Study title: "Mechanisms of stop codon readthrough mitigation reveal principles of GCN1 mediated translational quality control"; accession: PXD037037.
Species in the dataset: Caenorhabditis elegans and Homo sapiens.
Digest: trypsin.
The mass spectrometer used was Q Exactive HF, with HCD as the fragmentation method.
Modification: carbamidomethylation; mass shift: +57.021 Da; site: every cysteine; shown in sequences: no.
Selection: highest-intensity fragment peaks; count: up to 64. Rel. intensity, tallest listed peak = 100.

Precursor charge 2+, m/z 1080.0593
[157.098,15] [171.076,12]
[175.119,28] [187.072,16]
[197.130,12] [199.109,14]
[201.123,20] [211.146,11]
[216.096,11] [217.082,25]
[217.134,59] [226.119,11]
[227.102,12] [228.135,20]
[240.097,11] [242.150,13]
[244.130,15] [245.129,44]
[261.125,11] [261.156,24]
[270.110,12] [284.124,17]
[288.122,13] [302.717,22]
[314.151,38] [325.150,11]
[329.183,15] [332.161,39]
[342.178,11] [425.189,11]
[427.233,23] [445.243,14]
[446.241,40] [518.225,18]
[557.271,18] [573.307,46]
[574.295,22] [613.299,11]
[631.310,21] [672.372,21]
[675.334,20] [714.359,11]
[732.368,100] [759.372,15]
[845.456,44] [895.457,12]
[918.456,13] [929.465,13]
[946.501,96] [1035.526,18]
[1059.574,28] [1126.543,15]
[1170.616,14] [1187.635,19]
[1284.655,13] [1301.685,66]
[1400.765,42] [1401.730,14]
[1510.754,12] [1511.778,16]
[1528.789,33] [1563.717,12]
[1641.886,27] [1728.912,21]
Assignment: GEPFSLQVNQITLGTQGQNK
Estimated probability: 99%
Modifications: none | Monoisotopic mass: 2158.1018 Da | Backbone bonds with an ion: 16 of 19 | From protein: Cadherin-related hmr-1 (hmr-1, Q967F4) | Protein positions: 2654-2673 | Protein's organism: Caenorhabditis elegans
Peak annotations: b2 (187.072), internal-EP-CO (199.109), internal-SL (201.123), internal-PF-CO (217.134), internal-EP (227.102), internal-QV (228.135), internal-LQ (242.150), y2-NH3 (244.130), internal-PF (245.129), y2 (261.156), b3 (284.124), internal-PFS-H2O (314.151), internal-SLQ (329.183), internal-PFS (332.161), internal-QVN (342.178), internal-PFSL (445.243), y4 (446.241), b5 (518.225), y5-NH3 (557.271), internal-PFSLQ (573.307), y5 (574.295), b6-H2O (613.299), b6 (631.310), internal-PFSLQV (672.372), y6 (675.334), y7-H2O (714.359), y7 (732.368), b7 (759.372), y8 (845.456), y9-NH3 (929.465), y9 (946.501), y10 (1059.574), y11-NH3 (1170.616), y11 (1187.635), y12-NH3 (1284.655), y12 (1301.685), y13 (1400.765), y14-NH3 (1511.778), y14 (1528.789), y15 (1641.886), y16 (1728.912)